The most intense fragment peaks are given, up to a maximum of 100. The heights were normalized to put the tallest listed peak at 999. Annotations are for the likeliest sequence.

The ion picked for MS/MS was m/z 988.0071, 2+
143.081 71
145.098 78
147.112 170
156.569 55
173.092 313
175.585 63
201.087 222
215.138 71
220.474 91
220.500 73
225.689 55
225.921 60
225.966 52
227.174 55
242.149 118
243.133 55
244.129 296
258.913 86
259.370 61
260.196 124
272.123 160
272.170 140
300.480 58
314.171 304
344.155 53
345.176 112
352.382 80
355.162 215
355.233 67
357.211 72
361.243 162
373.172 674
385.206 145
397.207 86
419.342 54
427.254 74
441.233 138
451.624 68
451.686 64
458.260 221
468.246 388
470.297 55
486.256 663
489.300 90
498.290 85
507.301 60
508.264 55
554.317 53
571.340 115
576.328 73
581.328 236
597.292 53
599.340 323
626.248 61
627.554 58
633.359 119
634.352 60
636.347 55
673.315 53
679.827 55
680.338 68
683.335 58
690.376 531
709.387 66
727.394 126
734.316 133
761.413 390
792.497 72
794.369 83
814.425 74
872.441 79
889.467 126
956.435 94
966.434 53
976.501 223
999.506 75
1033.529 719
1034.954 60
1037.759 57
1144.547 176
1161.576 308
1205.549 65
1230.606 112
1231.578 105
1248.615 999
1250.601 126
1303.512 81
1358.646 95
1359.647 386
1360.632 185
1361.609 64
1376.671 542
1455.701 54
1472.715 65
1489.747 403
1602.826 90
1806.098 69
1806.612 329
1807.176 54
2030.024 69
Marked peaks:
y1 +K 147.11
y2 +L 260.20
y3 +T 361.24
y4 +Q 489.30
y5 +S 576.33
y6 +G 633.36
y7 +G 690.38
y8 +A 761.41
y9 +Q 889.47
y10 +S 976.50
y11 +G 1033.53
y12 +Q 1161.58
y13 +S 1248.62
y14 +Q 1376.67
y15 +L 1489.75
y16 +L 1602.83
b2 +TA 173.09
b3 +A 244.13
b4 +E 373.17
b5 +L 486.26
b6 +L 599.34
b7 +Q 727.39
b8 +S 814.43
b10 +QG 999.51
y9-NH3 872.44
y11-H2O^2 508.26
y12-NH3 1144.55
y13-H2O 1230.61
y13-NH3 1231.58
y14-H2O 1358.65
y14-NH3 1359.65
y14-H2O^2 679.83
y14-NH3^2 680.34
y15-NH3 1472.72
b4-H2O 355.16
b5-H2O 468.25
b6-H2O 581.33
b7-H2O 709.39
a2 145.10
a4 345.18
a5 458.26
a6 571.34
int. AA 143.08
int. AE 201.09
int. TL 215.14
int. LL 227.17
int. LQ 242.15
int. EL 243.13
int. AAE 272.12
int. AEL 314.17
int. QSQ 344.16
int. LLQ 355.23
int. AAEL 385.21
int. AELL 427.25
Ranked matches:
1. TAAELLQSQGSQAGGSQTLK, 99%
Modified residues: none
Calculated monoisotopic mass: 1974.0018 Da
Bonds covered: 18 of 19
Taxon: Homo sapiens
Observed mass: 1974.000 Da
Order not shown by the fragments: T1-A2

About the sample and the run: The sample derives from Homo sapiens. Sample details: strain: HEK293; material: cell lysate; extract: GFP-Trap affinity pull-down. Proteins were proteolysed with trypsin. The fragmentation method was HCD, and the measurements were made on Q Exactive HF-X.